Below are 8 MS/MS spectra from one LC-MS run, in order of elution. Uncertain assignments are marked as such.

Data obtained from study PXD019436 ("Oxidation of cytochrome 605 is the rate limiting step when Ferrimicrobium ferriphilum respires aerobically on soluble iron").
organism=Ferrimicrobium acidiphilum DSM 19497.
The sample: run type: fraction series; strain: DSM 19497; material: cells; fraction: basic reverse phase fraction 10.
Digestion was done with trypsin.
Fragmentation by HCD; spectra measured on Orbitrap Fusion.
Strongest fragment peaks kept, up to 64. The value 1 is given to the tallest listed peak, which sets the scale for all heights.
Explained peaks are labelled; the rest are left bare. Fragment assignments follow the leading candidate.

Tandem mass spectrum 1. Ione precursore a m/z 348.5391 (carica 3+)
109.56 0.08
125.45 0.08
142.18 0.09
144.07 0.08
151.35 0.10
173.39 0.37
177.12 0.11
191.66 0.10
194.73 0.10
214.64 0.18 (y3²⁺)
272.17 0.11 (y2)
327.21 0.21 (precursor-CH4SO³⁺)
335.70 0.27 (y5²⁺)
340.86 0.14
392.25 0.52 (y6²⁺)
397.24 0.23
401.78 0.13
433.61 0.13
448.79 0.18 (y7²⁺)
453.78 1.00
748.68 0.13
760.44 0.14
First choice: M(ox)LIIQ(deam)RPR (98%)
Formula: C45H82N14O12S | Monoisotopic mass: 1042.5957 Da | Measured neutral mass: 1042.595 Da

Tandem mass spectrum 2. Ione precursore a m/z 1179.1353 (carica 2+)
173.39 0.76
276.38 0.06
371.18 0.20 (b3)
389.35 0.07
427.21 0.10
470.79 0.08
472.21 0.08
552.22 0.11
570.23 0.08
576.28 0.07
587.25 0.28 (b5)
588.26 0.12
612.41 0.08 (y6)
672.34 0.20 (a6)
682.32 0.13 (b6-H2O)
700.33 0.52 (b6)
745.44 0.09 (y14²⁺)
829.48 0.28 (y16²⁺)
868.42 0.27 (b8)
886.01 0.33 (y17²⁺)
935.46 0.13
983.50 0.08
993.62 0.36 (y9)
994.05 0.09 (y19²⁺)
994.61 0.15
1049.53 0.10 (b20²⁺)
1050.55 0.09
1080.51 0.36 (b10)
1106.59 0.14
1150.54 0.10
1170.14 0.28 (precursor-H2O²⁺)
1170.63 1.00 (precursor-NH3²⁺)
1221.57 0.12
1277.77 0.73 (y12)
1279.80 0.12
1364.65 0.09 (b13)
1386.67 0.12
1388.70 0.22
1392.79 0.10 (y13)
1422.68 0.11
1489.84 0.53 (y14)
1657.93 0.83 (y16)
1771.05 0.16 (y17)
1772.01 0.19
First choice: C(cam)PLTDLPAPN(deam)GQVPQRPALAIK (90%)
Formula: C104H173N29O31S | Monoisotopic mass: 2356.2573 Da | Measured neutral mass: 2356.256 Da

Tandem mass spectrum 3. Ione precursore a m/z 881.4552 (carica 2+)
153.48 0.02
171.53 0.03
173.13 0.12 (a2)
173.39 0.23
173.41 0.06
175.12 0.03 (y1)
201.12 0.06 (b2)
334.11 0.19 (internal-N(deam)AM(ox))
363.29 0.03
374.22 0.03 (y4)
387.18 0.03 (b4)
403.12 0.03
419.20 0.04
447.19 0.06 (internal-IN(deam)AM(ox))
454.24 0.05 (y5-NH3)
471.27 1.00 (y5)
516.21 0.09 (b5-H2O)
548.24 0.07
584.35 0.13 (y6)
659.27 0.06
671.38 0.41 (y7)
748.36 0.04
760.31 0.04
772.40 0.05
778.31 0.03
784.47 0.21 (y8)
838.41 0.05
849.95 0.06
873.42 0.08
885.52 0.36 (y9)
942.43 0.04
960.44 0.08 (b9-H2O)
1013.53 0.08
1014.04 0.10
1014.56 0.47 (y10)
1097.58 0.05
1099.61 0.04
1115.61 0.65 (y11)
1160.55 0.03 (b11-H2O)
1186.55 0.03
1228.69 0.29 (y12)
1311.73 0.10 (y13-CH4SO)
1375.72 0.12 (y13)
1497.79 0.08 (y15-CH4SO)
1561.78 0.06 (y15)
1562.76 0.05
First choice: SIN(deam)AM(ox)LTETISIPGAAR (95%)
Formula: C74H128N20O27S | Monoisotopic mass: 1760.8979 Da | Measured neutral mass: 1760.896 Da

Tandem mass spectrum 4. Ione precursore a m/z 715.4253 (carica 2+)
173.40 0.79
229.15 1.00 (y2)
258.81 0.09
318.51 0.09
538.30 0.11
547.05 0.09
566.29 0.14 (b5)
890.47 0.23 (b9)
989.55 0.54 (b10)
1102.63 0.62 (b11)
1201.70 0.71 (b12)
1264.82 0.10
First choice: TVVEHPGAVVIVPL (90%)
Formula: C67H112N16O18 | Monoisotopic mass: 1428.8341 Da | Measured neutral mass: 1428.836 Da | Specificity: one end was not made by the enzyme

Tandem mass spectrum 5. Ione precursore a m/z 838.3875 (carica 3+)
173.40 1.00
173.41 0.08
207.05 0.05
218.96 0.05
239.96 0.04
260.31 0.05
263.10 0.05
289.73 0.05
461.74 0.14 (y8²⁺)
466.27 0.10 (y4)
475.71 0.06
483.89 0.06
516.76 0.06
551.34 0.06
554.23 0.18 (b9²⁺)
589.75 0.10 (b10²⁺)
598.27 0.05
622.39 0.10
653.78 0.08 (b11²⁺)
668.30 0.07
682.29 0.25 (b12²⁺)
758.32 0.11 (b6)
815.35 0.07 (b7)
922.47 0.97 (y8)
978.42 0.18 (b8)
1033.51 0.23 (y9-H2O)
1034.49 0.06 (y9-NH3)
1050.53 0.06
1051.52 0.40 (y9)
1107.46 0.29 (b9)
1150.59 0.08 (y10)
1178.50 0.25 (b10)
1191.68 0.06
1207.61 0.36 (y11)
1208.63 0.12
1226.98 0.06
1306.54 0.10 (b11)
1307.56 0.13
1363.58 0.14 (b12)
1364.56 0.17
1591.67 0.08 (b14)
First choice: TGEHFWGYEAQGVQ(deam)PDMITFAK (90%)
Formula: C115H161N27O35S | Monoisotopic mass: 2512.1369 Da | Measured neutral mass: 2512.141 Da

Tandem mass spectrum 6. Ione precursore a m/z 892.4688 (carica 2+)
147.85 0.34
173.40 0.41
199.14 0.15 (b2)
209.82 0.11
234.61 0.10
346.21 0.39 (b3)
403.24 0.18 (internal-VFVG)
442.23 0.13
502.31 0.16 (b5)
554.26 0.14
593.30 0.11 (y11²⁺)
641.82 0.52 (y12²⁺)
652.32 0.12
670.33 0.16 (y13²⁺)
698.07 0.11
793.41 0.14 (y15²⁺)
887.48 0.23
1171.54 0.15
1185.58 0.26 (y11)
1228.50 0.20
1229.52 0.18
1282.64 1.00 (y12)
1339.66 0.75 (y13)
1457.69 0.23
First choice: VVFVGPPPEAIEVMGDK (90%)
Formula: C82H130N18O24S | Monoisotopic mass: 1782.9226 Da | Measured neutral mass: 1782.923 Da | Specificity: one end was not made by the enzyme

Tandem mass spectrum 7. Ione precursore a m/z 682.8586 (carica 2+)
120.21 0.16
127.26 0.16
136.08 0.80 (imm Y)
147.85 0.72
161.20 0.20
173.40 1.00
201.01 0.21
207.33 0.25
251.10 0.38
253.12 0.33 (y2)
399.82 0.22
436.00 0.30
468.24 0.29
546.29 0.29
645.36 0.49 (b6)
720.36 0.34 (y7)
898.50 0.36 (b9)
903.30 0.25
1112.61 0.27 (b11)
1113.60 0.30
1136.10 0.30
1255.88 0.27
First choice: IGFVVEPVGVDYA (75%) / another sequence or form (25%)
Measured neutral mass: 1363.703 Da

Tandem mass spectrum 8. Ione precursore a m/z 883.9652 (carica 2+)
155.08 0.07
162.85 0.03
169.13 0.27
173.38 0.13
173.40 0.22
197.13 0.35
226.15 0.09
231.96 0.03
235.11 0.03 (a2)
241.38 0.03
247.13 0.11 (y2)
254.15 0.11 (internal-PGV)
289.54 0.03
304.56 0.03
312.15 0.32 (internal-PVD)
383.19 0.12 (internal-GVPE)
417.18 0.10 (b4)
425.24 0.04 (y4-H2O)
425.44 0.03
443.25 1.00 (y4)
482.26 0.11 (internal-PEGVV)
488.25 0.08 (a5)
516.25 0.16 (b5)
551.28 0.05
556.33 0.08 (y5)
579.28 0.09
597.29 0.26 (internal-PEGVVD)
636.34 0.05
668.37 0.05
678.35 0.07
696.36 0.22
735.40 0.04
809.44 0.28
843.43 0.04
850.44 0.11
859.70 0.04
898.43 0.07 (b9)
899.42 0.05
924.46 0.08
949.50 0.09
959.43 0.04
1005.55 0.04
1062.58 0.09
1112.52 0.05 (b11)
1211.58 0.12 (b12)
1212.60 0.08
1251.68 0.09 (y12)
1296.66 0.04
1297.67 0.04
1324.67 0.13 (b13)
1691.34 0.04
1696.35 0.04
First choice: DFPGVPEGVVDVIPVDL (90%)
Formula: C82H127N17O26 | Monoisotopic mass: 1765.9138 Da | Measured neutral mass: 1765.916 Da | Specificity: one end was not made by the enzyme